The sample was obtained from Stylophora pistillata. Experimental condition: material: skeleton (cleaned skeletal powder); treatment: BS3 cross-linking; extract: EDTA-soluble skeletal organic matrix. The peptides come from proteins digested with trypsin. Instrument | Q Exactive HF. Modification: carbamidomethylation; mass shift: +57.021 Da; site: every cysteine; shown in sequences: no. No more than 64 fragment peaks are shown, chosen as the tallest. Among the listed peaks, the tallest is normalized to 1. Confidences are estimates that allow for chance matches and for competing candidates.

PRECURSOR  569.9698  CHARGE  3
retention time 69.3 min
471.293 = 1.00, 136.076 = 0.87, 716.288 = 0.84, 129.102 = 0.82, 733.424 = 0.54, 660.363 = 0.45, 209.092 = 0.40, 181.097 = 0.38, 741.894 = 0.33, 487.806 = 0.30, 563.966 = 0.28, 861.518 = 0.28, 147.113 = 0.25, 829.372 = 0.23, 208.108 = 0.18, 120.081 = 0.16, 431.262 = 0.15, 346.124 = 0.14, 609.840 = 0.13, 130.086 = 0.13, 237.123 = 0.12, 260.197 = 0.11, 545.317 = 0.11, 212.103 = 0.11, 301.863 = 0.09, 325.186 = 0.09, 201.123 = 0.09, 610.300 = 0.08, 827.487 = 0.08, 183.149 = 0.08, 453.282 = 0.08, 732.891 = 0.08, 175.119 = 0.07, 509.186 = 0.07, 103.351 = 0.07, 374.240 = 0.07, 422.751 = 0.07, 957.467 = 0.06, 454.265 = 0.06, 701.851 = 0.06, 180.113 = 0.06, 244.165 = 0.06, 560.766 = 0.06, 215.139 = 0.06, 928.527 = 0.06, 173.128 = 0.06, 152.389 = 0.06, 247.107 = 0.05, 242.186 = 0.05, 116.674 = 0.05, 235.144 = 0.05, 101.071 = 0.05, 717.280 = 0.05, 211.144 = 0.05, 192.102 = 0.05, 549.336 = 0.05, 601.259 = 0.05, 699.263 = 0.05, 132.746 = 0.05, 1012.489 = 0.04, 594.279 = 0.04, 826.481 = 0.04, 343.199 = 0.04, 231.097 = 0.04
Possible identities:
#1 QPYTEDIKYVPNLK	99%
Mods: none; Molecular formula: C79H122N18O24; Matched intensity: 80%; Bonds covered: 11 of 13; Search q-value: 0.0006; From protein: Contactin-associated protein-like 2 (Cntnap2, A0A2B4SVV2); Residues: 494-507; Protein's organism: Stylophora pistillata
Peak annotations:
| m/z | ion |
|---|---|
| 471.293 | y4 |
| 136.076 | imm(Y) |
| 716.288 | b6-H2O |
| 129.102 | y1-H2O |
| 733.424 | y6 |
| 660.363 | y11++ |
| 209.092 | b2-NH3 |
| 741.894 | y12++ |
| 487.806 | y8++ |
| 563.966 | parent-H2O+++ |
| 861.518 | y7 |
| 147.113 | y1 |
| 829.372 | b7-H2O |
| 208.108 | b2-H2O |
| 431.262 | y7++ |
| 346.124 | int. TED |
| 609.840 | y10++ |
| 130.086 | y1-NH3 |
| 260.197 | y2 |
| 545.317 | y9++ |
| 212.103 | int. PN |
| 325.186 | int. PNL |
| 610.300 | b10-H2O++ |
| 453.282 | y4-H2O |
| 732.891 | y12-H2O++ |
| 509.186 | int. YTED |
| 374.240 | y3 |
| 422.751 | y7-NH3++ |
| 957.467 | b8-H2O |
| 454.265 | y4-NH3 |
| 560.766 | b9-H2O++ |
| 242.186 | y2-H2O |
| 101.071 | a1 |
| 601.259 | b5-H2O |
| 231.097 | int. TE |